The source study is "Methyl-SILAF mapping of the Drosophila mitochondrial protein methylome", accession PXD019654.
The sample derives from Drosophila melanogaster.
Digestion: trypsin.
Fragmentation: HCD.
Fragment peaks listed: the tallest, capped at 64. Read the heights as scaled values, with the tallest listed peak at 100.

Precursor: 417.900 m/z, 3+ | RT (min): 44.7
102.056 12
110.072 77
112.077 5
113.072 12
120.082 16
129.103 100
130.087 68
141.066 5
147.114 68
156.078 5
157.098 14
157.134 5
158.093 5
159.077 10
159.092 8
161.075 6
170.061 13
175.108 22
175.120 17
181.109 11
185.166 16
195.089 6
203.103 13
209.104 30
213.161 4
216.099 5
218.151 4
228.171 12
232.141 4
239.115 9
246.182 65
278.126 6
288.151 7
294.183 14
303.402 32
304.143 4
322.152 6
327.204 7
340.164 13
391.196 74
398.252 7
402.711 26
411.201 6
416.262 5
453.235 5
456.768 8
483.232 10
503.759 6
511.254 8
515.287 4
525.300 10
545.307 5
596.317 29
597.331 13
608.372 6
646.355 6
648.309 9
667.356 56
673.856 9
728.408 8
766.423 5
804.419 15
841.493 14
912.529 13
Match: TTHALGRPGDVK [99%]
PTMs: none | Elemental formula: C53H90N18O17 | Calculated monoisotopic mass: 1250.6731 Da | Intensity explained: 48% | Residues the ladder does not order: G6-R7, P8-G9
Annotation: 129.103 = y1-H2O, 110.072 = H immonium, 130.087 = y1-NH3, 147.114 = y1, 246.182 = y2, 175.108 = a2, 841.493 = y8, 912.529 = y9, 203.103 = b2, 340.164 = b3, 228.171 = y2-H2O, 181.109 = y3^2+, 525.300 = y10^2+, 456.768 = y9^2+, 728.408 = y7, 398.252 = internal-ALGR, 503.759 = b10^2+, 322.152 = b3-H2O, 411.201 = b4, 515.287 = y5